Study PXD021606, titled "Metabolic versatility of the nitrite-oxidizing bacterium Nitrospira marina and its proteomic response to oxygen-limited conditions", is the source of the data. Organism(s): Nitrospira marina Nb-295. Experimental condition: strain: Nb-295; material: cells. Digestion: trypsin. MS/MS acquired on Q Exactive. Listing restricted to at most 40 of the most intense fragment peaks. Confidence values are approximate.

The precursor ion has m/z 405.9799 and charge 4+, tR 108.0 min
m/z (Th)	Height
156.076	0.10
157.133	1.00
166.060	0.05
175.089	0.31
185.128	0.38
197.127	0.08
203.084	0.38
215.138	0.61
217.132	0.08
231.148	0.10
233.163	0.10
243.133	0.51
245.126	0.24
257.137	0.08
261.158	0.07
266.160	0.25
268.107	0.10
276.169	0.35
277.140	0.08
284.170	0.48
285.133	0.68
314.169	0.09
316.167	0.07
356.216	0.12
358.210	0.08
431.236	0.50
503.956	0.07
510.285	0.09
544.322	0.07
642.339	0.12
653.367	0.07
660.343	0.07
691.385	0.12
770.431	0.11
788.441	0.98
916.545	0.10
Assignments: y6 788.44; y3 431.24; y2 284.17; b2 203.08; a2 175.09; y2-H2O 266.16; internal LEL 356.22; internal PFIFH 642.34; y5 691.39; internal ALE 314.17; internal PFI 358.21; b3 316.17; y4 544.32; y10++ 653.37
Top candidate: MALELFKPFIFHK (confidence 0.99)
Formula: C81H121N17O16S | Share of listed intensity explained: 42% | Bond coverage: 7 of 12 | Residues whose order the peaks leave open: M1-A2, E4-K7, H12-K13